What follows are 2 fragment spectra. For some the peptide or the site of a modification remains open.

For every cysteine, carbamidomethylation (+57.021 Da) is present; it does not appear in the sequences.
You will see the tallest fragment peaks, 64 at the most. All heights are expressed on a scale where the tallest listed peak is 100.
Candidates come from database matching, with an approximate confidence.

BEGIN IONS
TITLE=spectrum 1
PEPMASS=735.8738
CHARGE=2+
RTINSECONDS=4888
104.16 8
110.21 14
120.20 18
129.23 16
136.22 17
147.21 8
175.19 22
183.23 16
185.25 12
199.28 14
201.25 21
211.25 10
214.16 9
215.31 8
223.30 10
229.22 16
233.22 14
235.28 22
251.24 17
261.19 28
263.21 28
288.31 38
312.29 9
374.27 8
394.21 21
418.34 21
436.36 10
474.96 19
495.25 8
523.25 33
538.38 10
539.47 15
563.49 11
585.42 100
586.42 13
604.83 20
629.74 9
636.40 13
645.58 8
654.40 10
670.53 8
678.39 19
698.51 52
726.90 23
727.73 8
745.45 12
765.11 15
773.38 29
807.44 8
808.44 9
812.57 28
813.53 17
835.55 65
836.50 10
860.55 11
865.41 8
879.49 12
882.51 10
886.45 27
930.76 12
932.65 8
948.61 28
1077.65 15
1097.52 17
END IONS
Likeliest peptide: DFMELHLPAELR
Assignment confidence: 50%
Close rivals: DFMEIHLPAELR 50%
Peak annotations, taking the likeliest candidate: {"104.16": "immonium M", "110.21": "immonium H", "120.20": "immonium F", "175.19": "y1", "263.21": "b2", "288.31": "y2", "394.21": "b3", "418.34": "y7++", "474.96": "y8++", "495.25": "a4", "523.25": "b4", "539.47": "y9++", "585.42": "y5", "586.42": "y5 M+1", "636.40": "b5", "678.39": "y11++", "698.51": "y6", "726.90": "prec-H2O++", "773.38": "b6", "835.55": "y7", "836.50": "y7 M+1", "886.45": "b7", "948.61": "y8", "1077.65": "y9"}

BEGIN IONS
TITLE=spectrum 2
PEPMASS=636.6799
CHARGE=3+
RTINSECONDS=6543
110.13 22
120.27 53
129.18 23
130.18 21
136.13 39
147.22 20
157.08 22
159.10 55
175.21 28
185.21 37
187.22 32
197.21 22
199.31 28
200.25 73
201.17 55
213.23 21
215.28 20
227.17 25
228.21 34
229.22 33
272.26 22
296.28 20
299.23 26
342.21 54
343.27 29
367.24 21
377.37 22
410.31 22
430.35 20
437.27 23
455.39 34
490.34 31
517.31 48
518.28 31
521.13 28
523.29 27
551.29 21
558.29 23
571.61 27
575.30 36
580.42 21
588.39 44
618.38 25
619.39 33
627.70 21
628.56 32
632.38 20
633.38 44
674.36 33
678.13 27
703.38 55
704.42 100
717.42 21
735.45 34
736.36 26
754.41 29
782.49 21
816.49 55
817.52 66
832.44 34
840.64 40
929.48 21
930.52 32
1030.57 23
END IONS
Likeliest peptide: SAIYGSDAIGGVVNIITTR via the M+1 peak
Assignment confidence: 90%
Close rivals: TVASTFSLRLVDGSTTPR 5%
Peak annotations, taking the likeliest candidate: {"136.13": "immonium Y", "157.08": "y1-H2O", "159.10": "b2", "175.21": "y1", "272.26": "b3", "377.37": "y3", "490.34": "y4", "551.29": "a6", "717.42": "y6", "816.49": "y7"}

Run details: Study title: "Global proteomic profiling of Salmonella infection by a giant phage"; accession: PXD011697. Sample conditions: organism: Salmonella enterica serovar Typhimurium; material: cells; medium: M9CA medium with glucose. Proteolysis was carried out with trypsin. Instrument = Orbitrap Fusion Lumos. Fragment tolerance: 0.5 m/z.